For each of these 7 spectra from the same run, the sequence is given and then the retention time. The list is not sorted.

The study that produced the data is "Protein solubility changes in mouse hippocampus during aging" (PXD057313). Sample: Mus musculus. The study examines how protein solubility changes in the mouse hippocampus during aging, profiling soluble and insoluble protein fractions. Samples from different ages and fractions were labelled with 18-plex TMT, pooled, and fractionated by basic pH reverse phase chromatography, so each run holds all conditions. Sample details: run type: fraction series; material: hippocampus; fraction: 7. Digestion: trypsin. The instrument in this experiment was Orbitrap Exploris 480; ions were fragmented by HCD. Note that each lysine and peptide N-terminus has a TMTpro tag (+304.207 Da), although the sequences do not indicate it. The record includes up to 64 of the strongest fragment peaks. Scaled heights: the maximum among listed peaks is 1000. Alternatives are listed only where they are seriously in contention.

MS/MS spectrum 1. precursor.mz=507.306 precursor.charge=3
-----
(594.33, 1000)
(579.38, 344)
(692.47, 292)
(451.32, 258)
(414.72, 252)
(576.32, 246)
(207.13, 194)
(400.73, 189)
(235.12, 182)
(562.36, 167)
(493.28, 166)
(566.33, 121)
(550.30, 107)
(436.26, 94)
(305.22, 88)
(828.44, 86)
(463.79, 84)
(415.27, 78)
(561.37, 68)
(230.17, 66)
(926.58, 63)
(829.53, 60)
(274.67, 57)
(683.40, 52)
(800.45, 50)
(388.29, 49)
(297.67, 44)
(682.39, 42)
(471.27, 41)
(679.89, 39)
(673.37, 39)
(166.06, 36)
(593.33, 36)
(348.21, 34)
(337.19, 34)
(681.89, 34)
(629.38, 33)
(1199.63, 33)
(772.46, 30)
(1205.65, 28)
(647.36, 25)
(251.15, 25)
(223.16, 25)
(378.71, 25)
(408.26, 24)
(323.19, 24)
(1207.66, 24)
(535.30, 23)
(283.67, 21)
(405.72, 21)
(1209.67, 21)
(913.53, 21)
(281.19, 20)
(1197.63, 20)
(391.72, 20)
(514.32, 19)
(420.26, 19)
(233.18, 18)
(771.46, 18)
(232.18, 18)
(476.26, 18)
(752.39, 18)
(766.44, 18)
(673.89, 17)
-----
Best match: MGTPHLQK 0.99
Marked peaks: 594.33: b3+, 579.38: y2+, 692.47: y3+, 451.32: y1+, 414.72: b5++, 576.32: b3-H2O+, 207.13: PH-CO internal, 235.12: PH internal, 562.36: y2-NH3+, 493.28: b2+, 566.33: a3+, 436.26: b1+, 305.22: cleaved tag, 828.44: b5+, 463.79: y5++, 415.27: y4++, 561.37: y2-H2O+, 926.58: y5+, 829.53: y4+, 800.45: a5+, 471.27: b6++, 673.37: b4-H2O+, 348.21: PHL internal, 251.15: HL internal, 223.16: HL-CO internal, 408.26: a1+, 535.30: b7++, 405.72: b5-H2O++, 514.32: y6++, 476.26: PHLQ internal
tR = 72.4 min

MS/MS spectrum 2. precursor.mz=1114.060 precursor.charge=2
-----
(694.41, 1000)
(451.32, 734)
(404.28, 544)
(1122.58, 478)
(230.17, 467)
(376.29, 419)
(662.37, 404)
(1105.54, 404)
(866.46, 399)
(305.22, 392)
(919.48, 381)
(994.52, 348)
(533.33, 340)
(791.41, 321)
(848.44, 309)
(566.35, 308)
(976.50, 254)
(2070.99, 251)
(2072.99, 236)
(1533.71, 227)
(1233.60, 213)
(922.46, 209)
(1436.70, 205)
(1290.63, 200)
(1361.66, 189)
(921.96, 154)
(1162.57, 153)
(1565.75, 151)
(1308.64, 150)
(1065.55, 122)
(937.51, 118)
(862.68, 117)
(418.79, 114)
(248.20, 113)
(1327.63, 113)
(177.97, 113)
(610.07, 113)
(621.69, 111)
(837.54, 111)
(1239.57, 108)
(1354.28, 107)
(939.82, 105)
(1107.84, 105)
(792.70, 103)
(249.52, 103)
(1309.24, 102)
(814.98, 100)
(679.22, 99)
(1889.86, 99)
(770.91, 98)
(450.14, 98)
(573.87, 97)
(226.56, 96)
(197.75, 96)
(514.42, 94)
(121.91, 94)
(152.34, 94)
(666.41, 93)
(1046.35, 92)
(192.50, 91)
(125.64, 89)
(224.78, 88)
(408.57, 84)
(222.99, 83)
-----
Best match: VEEEGAGEGAGAGDGADK 0.99
Marked peaks: 694.41: y4+, 451.32: y1+, 404.28: b1+, 1122.58: y10+, 376.29: a1+, 662.37: b3+, 1105.54: b8+, 866.46: y6+, 305.22: cleaved tag, 919.48: b6+, 994.52: y8+, 533.33: b2+, 791.41: b4+, 848.44: b5+, 566.35: y2+, 976.50: b7+, 1533.71: b14+, 1233.60: b10+, 1436.70: y14+, 1290.63: b11+, 1361.66: b12+, 1162.57: b9+, 1565.75: y15+, 1308.64: y12+, 1065.55: y9+, 937.51: y7+
tR = 68.1 min

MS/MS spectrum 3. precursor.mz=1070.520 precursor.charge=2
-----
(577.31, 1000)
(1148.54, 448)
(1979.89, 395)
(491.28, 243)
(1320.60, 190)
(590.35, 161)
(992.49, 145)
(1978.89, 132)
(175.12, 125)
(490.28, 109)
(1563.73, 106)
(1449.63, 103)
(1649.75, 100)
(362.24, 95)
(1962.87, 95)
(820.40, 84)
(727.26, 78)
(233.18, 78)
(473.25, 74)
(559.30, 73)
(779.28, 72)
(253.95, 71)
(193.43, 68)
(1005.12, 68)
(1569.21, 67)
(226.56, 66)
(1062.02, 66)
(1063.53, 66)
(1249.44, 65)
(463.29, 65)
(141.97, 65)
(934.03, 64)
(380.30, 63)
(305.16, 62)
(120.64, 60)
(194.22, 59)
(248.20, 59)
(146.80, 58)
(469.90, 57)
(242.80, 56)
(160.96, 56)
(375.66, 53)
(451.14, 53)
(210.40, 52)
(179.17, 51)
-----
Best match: GEVTEGDAQEQDSPAFR 0.99
Marked peaks: 577.31: y5+, 1148.54: y10+, 491.28: b2+, 1320.60: y12+, 590.35: b3+, 992.49: b7+, 175.12: y1+, 490.28: y4+, 1563.73: b12+, 1449.63: y13+, 1649.75: y15+, 362.24: b1+, 820.40: y7+, 473.25: y4-NH3+, 559.30: y5-H2O+, 1063.53: b8+, 463.29: a2+, 305.16: y2-NH3+
tR = 77.5 min

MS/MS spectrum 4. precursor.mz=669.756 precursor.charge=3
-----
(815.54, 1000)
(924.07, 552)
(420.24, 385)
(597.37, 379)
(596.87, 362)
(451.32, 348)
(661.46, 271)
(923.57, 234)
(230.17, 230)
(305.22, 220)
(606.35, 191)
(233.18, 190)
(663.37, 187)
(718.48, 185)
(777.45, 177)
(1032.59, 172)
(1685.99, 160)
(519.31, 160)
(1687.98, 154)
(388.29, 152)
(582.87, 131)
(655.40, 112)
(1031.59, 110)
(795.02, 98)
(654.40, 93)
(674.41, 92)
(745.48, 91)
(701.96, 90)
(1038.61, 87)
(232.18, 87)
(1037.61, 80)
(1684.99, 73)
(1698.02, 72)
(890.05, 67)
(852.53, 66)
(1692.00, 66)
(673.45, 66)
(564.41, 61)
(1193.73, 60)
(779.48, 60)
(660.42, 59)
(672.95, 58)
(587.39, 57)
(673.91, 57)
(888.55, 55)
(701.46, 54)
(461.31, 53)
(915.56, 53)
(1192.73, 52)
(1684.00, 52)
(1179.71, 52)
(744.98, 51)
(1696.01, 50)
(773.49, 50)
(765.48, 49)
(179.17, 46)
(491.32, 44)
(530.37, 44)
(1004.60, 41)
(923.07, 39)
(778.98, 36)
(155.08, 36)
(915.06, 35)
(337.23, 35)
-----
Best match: DVSGPKPGPLK 0.99
Marked peaks: 815.54: y5+, 420.24: b1+, 597.37: b6++ iso1, 596.87: b6++, 451.32: y1+, 661.46: y3+, 305.22: cleaved tag, 606.35: b3+, 663.37: b4+, 718.48: y4+, 519.31: b2+, 674.41: b8++ iso1, 745.48: y9++ iso1, 701.96: y8++ iso1, 673.45: y7++ iso1, 564.41: y2+, 1193.73: b6+ iso1, 779.48: b10++ iso1, 672.95: y7++, 587.39: GPK internal, 673.91: b8++, 701.46: y8++, 1192.73: b6+, 744.98: y9++, 491.32: a2+, 530.37: PK internal, 778.98: b10++, 155.08: GP internal
tR = 86.3 min

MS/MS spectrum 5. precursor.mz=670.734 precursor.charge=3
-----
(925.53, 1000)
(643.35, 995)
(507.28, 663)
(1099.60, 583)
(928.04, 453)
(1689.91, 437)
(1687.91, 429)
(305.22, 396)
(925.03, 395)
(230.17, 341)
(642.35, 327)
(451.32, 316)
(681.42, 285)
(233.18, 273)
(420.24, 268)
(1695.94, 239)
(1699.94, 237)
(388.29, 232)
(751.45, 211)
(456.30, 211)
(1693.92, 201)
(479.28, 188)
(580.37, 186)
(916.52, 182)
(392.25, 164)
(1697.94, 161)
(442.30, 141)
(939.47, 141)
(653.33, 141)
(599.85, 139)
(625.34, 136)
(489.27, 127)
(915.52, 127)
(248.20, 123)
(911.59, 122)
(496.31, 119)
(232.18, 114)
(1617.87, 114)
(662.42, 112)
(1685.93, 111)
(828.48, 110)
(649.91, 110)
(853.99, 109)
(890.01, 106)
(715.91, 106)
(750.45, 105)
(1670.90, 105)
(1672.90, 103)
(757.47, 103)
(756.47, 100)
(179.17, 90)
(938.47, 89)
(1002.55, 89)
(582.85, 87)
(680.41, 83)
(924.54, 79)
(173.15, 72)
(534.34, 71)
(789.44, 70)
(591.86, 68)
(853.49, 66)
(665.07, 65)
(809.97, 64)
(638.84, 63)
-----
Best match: SSKPSSFTEK 0.99
Marked peaks: 1099.60: y7+, 305.22: cleaved tag, 451.32: y1+, 681.42: y3+, 456.30: b3++, 479.28: b2+, 580.37: y2+, 392.25: b1+, 915.52: y5+, 911.59: b3+, 496.31: b4-NH3++, 828.48: y4+, 715.91: b8++, 1002.55: y6+, 582.85: b6-H2O++, 591.86: b6++, 809.97: y9++
tR = 72.7 min

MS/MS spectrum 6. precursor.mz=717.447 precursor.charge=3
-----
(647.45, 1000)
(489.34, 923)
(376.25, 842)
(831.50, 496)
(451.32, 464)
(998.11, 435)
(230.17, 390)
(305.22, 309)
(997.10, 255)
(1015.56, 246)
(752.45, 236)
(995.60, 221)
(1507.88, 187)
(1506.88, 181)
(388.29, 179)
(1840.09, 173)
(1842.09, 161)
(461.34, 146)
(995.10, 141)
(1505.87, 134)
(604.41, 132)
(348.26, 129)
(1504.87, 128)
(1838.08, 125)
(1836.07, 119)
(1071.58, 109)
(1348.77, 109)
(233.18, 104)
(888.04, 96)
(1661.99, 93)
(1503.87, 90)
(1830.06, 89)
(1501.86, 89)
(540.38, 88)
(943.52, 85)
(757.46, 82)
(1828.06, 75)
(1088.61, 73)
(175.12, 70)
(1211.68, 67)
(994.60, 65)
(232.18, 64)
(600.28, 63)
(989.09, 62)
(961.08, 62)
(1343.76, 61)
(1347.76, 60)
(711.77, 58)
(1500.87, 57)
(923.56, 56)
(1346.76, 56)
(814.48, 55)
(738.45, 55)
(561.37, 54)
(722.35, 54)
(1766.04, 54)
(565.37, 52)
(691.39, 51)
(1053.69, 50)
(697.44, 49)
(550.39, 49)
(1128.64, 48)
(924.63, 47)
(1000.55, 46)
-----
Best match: ALPGNGEGAKPVK 0.99
Marked peaks: 647.45: y3+, 489.34: b2+, 376.25: b1+, 831.50: y11++, 451.32: y1+, 305.22: cleaved tag, 752.45: b10++, 461.34: a2+, 604.41: y6++, 348.26: a1+, 1071.58: b9+, 888.04: y12++, 1661.99: y11+, 540.38: y4++, 943.52: b7+, 757.46: b5+, 711.77: precursor-NH3+++, 814.48: b6+, 561.37: GAK internal, 697.44: y8++, 550.39: y2+, 1000.55: b8+
tR = 85.4 min

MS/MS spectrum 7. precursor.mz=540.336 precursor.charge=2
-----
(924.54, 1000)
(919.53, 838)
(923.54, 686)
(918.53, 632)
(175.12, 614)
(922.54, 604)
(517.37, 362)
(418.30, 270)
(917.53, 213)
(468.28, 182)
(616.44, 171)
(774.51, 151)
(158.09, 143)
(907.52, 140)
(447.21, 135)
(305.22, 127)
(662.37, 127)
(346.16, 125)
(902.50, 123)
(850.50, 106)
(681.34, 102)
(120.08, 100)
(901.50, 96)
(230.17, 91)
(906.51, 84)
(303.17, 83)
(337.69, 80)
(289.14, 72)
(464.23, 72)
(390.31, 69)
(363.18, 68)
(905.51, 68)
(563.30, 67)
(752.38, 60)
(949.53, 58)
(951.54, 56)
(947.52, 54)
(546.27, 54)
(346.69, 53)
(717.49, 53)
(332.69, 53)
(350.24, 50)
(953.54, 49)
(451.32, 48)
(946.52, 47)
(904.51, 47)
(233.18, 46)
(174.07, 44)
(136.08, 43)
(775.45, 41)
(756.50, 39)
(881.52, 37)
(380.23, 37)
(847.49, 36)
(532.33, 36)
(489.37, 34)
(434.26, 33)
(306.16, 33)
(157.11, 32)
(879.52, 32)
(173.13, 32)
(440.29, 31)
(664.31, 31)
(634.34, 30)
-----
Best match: LVVTGMR 0.99
Marked peaks: 175.12: y1+, 517.37: b2+, 418.30: b1+, 616.44: b3+, 774.51: b5+, 158.09: y1-NH3+, 447.21: y4-NH3+, 305.22: cleaved tag, 662.37: y6+, 346.16: y3-NH3+, 289.14: y2-NH3+, 464.23: y4+, 390.31: a1+, 363.18: y3+, 563.30: y5+, 546.27: y5-NH3+, 717.49: b4+, 756.50: b5-H2O+, 489.37: a2+, 306.16: y2+, 157.11: y1-H2O+
tR = 86.2 min